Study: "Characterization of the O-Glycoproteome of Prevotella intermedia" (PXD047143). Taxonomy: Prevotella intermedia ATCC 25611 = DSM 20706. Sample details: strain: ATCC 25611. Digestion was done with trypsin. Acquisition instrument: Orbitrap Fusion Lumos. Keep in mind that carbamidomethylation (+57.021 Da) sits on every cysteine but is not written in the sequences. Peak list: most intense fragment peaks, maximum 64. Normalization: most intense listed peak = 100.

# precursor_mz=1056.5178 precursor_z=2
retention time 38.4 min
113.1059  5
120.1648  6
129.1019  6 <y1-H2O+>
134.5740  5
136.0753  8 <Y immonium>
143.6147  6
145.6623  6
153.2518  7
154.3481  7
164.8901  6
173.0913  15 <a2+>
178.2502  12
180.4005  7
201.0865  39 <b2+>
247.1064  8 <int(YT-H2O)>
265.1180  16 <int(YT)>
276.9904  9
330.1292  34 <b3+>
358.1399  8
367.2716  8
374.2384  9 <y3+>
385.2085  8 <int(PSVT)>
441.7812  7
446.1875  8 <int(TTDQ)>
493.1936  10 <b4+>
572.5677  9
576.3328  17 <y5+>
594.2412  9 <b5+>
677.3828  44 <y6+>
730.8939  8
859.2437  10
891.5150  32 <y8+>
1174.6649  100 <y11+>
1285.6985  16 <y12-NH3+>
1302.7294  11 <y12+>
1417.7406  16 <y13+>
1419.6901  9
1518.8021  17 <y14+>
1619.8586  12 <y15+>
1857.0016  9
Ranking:
* AEEYTTDQPSVTITTTNLK	firm
PTMs: none
Molecular formula: C90H146N22O36
Theoretical neutral mass: 2111.0270 Da
Precursor error: -2.8 ppm
Explained intensity: 75%
Backbone bonds with an ion: 11 of 18
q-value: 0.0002